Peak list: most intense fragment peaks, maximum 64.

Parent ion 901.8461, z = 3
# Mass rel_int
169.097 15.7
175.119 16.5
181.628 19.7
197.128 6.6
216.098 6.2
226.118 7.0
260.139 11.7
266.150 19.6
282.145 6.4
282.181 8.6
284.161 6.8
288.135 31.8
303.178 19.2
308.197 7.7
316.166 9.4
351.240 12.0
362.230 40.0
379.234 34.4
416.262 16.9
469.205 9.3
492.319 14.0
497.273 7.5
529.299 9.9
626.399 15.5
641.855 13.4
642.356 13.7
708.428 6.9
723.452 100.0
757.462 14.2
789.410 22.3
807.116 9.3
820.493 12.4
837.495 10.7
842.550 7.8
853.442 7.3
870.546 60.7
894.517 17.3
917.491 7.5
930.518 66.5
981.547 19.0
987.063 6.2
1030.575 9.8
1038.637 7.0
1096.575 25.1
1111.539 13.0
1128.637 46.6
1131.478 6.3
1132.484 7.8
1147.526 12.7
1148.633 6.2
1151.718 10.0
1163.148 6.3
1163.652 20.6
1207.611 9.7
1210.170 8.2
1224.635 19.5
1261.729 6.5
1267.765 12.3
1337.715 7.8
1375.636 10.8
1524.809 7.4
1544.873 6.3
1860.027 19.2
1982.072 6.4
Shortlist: {"APPLPPALIPALSQLQDSGNPPLIQR": "99%"}
Mods: none
Formula: C123H203N33O35
Precursor mass error: +1.7 ppm
Explained intensity: 55%
Bond coverage: 19 of 25
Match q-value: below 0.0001
Measured neutral mass: 2702.516 Da
Order taken from the database: A1-P2, P5-A7, P10-A11, S13-Q14, P22-L23
Fragment matches: 169.097 b2; 175.119 y1; 216.098 int(SQ); 266.150 b3; 282.181 int(PAL); 303.178 y2; 308.197 int(PPL); 351.240 a4; 362.230 y6++; 379.234 b4; 416.262 y3; 492.319 int(PPALI); 497.273 int(PALSQ); 626.399 y5; 723.452 y6; 757.462 b8; 837.495 y7; 842.550 a9; 870.546 b9; 894.517 y8; 917.491 y17++; 981.547 y9; 1030.575 y19++; 1038.637 b11; 1096.575 y10; 1151.718 b12; 1163.148 y22++; 1207.611 y11-NH3; 1224.635 y11; 1337.715 y12
Likely interfering peptide: TWYPVSIPAFYNPVTSLLKPVGEK (3+), giving 288.135 b2; 529.299 y5; 1267.765 y12; 1544.873 y14; 1860.027 y17

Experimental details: Organism: Cricetulus griseus. Sample details: strain: CHO-K1GS (non-antibody producing); material: cell pellet; medium: CD FortiCHO with 4 mM L-glutamine; treatment: cycloheximide before harvest; dose: 100 µg/ml for 5 min; time: 96 h (exponential phase). Proteolysis was carried out with trypsin. The spectra come from Orbitrap Eclipse, and fragmentation was by HCD.